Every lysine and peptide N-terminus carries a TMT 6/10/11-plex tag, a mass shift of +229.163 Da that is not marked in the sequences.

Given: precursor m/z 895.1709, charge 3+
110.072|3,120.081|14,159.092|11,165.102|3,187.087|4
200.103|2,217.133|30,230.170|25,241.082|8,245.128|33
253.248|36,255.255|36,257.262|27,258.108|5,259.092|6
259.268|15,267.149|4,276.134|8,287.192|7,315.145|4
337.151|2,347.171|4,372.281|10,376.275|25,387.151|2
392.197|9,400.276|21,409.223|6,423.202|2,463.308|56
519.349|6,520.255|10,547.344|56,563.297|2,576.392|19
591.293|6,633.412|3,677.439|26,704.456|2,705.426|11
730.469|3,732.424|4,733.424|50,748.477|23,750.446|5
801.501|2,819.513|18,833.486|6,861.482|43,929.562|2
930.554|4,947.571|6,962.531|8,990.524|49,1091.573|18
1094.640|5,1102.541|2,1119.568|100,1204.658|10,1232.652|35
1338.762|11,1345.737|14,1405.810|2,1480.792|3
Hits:
1. GIFWQEEIIPFFQAATLSK	0.99
Calculated mass: 2682.4827 Da
Error: +3.0 ppm
Organism: Pisum sativum
Neutral mass: 2682.491 Da
Stretches of unproven order: P10-F11
Ions assigned: 120.081 imm F; 159.092 imm W; 200.103 int. QA; 217.133 int. PF-CO; 230.170 cleaved tag; 241.082 int. EE-H2O; 245.128 int. PF; 258.108 int. QE; 259.092 int. EE; 276.134 int. FQ; 287.192 b1; 315.145 int. WQ; 347.171 int. FQA; 372.281 a2; 376.275 y1; 387.151 int. QEE; 392.197 int. PFF; 400.276 b2; 423.202 int. FFQ; 463.308 y2; 519.349 a3; 520.255 int. PFFQ; 547.344 b3; 576.392 y3; 591.293 int. PFFQA; 677.439 y4; 705.426 a4; 730.469 y5-H2O; 733.424 b4; 748.477 y5; 801.501 y6-H2O; 819.513 y6; 833.486 a5; 861.482 b5; 929.562 y7-H2O; 930.554 y7-NH3; 947.571 y7; 962.531 a6; 990.524 b6; 1091.573 a7; 1094.640 y8; 1102.541 b7-NH3; 1119.568 b7; 1204.658 a8; 1232.652 b8; 1338.762 y10; 1345.737 b9

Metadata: Species: Lathyrus oleraceus subsp. oleraceus. Recorded for this sample: material: seed protein isolate. Proteins were proteolysed with trypsin. Data were collected on Q Exactive.